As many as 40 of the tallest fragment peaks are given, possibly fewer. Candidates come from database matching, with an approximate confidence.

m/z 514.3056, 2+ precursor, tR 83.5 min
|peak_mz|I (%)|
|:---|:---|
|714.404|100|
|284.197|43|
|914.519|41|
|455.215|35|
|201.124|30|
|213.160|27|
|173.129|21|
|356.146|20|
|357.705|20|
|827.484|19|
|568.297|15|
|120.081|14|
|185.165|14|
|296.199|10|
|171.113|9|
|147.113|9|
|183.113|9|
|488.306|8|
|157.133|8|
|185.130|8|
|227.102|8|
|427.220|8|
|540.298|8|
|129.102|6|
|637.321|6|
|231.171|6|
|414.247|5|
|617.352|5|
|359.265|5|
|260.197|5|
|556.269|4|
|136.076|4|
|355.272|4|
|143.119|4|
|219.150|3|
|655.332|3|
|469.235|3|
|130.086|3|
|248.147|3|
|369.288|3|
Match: ISLPEEVIK
Posterior probability: 0.99
PTMs: none
Molecular formula: C47H82N10O15
Calculated mass: 1026.5961 Da
Mass error: +0.5 ppm
Intensity explained: 77%
Source protein: Fatty acid-binding protein 10-A, liver basic (fabp10a, Q9I8L5)
Residues: 22-30
Protein's organism: Danio rerio
Termini: one end was not made by the enzyme
Order not fixed by the main ion series: none
Peak assignments:
y1 147.11
y2 260.20
y3 359.27
y4 488.31
y5 617.35
y6 714.40
y6²⁺ 357.71
y7 827.48
y7²⁺ 414.25
y8 914.52
b2 201.12
b5 540.30
y1-H2O 129.10
y1-NH3 130.09
b2-H2O 183.11
b3-H2O 296.20
a2 173.13
internal-VI-CO 185.17
internal-VI 213.16
internal-PE 227.10
internal-PEE 356.15
internal-SLPE 427.22
internal-PEEV 455.22
internal-PEEVI 568.30

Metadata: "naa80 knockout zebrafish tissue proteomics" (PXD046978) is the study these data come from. The sample analysed here came from Danio rerio. Sample details: material: gut; genotype: wild type. The protein sample was treated with trypsin for digestion. Recorded with HCD fragmentation (instrument: Orbitrap Exploris 480).